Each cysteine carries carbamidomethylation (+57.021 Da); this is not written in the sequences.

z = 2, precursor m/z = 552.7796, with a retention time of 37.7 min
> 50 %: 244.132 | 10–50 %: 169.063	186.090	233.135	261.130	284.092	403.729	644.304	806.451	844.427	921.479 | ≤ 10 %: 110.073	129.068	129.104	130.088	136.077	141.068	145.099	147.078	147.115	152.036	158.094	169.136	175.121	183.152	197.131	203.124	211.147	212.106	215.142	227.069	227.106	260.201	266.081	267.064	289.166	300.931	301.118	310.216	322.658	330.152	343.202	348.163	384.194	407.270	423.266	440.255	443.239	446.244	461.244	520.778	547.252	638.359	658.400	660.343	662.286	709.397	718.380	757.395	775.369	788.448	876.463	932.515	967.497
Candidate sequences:
#1 M[Oxidation]LSIPEENR | very high
Mods: oxidation on M1
Monoisotopic mass: 1103.5281 Da
Explained intensity: 22%
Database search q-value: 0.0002
Protein: Metal ABC transporter substrate-binding protein (RAK27_11210, A0AAW9JX80)
Protein's organism: Carnobacterium maltaromaticum
Order not fixed by the main ion series: M1-L2
Peak assignments: 175.12 = y1, 289.17 = y2, 547.25 = y4, 644.30 = y5, 322.66 = y5^2, 757.40 = y6, 844.43 = y7, 261.13 = b2, 348.16 = b3, 461.24 = b4, 158.09 = y1-NH3, 197.13 = b2-CH4SO, 330.15 = b3-H2O, 443.24 = b4-H2O, 233.14 = a2, 520.78 = precursor-CH4SO^2

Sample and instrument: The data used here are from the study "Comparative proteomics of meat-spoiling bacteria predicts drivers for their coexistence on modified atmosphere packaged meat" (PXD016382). Experimental condition: material: bacterial cells; medium: meat simulation medium; time: exponential growth phase. Protein digestion was performed with trypsin. Mass spectrometer: Q Exactive HF-X. Fragmentation method: HCD.